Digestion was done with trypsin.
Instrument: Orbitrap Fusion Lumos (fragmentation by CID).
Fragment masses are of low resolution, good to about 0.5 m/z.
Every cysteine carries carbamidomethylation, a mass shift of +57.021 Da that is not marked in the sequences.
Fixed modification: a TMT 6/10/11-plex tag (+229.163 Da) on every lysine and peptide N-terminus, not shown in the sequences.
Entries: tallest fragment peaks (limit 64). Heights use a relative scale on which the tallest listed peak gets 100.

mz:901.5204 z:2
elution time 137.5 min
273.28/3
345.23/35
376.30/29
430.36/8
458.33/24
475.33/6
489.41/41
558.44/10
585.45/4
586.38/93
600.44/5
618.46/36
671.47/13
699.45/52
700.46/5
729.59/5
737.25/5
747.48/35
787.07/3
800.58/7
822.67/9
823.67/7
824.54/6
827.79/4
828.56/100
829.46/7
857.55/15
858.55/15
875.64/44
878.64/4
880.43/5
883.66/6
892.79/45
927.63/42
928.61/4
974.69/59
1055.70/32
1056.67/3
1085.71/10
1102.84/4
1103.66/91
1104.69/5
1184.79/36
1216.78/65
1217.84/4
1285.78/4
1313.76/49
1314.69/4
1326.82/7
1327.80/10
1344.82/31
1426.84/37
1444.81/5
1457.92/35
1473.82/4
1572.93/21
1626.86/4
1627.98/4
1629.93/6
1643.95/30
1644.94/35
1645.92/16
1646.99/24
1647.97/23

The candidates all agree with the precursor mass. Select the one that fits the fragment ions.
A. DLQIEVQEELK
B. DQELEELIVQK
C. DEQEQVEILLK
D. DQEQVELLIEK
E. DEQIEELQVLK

Choose A, DLQIEVQEELK.

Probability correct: 99%
Ions assigned: b5 = 828.56, b3 = 586.38, y7 = 1103.66, y8 = 1216.78, y6 = 974.69, b4 = 699.45, b9 = 1313.76, precursor-H2O^2 = 892.79, y5 = 875.64, b6 = 927.63, y2 = 489.41, b10 = 1426.84, y3 = 618.46, b8 = 1184.79, b1 = 345.23, y4 = 747.48, y10 = 1457.92, b7 = 1055.70, y9 = 1344.82, y1 = 376.30, b2 = 458.33, y5-NH3 = 858.55, y5-H2O = 857.55, a4 = 671.47, a3 = 558.44, y7-H2O = 1085.71, y9-NH3 = 1327.80, a2 = 430.36, y9-H2O = 1326.82, a5 = 800.58, b5 iso1 = 829.46, y7 iso1 = 1104.69, b4 iso1 = 700.46, y3-H2O = 600.44, y8 iso1 = 1217.84, a9 = 1285.78, b6 iso1 = 928.61, b9 iso1 = 1314.69, b7 iso1 = 1056.67